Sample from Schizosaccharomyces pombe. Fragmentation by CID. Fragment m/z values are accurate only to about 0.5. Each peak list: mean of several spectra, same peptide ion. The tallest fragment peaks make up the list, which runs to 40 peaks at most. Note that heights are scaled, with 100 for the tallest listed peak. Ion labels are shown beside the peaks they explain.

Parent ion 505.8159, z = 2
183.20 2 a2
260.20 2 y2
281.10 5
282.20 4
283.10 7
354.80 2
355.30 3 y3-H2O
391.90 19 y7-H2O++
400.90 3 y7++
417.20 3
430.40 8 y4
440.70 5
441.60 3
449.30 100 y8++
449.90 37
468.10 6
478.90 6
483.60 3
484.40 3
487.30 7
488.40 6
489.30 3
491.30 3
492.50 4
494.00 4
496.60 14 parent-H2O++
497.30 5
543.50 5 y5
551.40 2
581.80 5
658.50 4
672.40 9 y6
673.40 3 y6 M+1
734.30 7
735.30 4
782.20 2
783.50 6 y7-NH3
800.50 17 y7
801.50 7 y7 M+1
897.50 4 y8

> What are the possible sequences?
LPQEIGLLK [confident]

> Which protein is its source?
Adenylate cyclase (cyr1, P14605), residues 587 to 595.

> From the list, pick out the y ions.
y2, y4, y5, y6, y7 and y8.

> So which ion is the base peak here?
mz=449.30; ion=y8++; description=the last 8 residues (PQEIGLLK), charge 2+